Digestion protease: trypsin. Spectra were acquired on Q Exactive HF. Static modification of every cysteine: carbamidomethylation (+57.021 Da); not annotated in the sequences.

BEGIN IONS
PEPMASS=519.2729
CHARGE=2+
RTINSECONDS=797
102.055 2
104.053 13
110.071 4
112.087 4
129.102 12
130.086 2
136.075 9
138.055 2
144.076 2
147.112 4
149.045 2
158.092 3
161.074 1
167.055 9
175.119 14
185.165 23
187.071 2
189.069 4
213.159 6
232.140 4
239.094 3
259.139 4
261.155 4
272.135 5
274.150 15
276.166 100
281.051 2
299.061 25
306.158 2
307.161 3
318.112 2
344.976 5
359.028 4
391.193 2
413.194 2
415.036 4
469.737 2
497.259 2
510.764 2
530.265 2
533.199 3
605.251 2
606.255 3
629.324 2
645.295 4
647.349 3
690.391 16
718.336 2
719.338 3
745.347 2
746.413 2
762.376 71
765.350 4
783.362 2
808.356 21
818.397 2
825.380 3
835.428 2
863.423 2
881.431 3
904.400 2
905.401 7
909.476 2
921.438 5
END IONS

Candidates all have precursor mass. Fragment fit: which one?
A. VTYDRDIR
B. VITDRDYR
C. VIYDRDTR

It is C, VIYDRDTR. The b and y ions that match come to 3 for A, 6 for B and 11 for C.

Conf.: secure
Explained peaks: y1+ (175.12), y2+ (276.17), y3+ (391.19), y4++ (274.15), y6+ (825.38), y6++ (413.19), y7++ (469.74), b2+ (213.16), b5+ (647.35), b6+ (762.38), b7+ (863.42), y1-NH3+ (158.09), y2-NH3+ (259.14), y4-NH3+ (530.27), y5-NH3+ (645.30), y6-NH3+ (808.36), y7-NH3+ (921.44), b6-NH3+ (745.35), a2+ (185.17), a7+ (835.43), internal-DR (272.14), immonium R-NH3 (112.09), immonium Y (136.08)
Further peaks fit a co-eluting peptide: MGEIDNDNK, charge 2, m/z 518.23; its peaks: y1+ (147.11), b2+ (189.07), y2+ (261.16), b3+ (318.11), y5+ (605.25), y6+ (718.34), y8+ (904.40)